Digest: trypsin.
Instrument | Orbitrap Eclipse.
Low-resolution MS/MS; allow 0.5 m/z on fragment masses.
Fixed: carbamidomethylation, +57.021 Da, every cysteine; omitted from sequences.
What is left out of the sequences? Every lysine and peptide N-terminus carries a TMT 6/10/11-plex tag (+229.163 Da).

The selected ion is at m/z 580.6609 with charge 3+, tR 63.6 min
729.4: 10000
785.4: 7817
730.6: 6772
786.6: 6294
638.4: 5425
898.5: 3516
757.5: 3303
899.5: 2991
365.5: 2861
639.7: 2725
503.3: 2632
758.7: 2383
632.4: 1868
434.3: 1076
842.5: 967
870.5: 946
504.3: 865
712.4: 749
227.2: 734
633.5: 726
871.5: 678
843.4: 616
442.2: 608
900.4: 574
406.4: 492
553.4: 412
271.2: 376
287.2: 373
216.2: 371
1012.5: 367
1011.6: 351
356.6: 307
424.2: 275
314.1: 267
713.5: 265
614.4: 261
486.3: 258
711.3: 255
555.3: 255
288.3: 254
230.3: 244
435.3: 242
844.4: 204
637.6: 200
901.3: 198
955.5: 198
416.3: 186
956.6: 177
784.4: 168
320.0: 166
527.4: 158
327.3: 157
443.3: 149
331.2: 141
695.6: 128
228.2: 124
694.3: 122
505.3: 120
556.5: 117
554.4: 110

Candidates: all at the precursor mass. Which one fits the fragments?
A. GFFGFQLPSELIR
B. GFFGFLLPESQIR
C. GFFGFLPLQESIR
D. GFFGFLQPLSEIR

B: GFFGFLLPESQIR. The b and y ions that match come to 6 for A, 14 for B, 10 for C and 9 for D.

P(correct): 99%
Fragment assignments:
271.2	y2-NH3
287.2	b1
365.5	y6 2+
406.4	a2
434.3	b2
435.3	b2 M+1
486.3	y4-NH3
503.3	y4
504.3	y4 M+1
553.4	a3
614.4	y5-H2O
632.4	y5
633.5	y5 M+1
638.4	b4
712.4	y6-NH3
713.5	y6-NH3 M+1
729.4	y6
757.5	a5
785.4	b5
842.5	y7
843.4	y7 M+1
870.5	a6
898.5	b6
1011.6	b7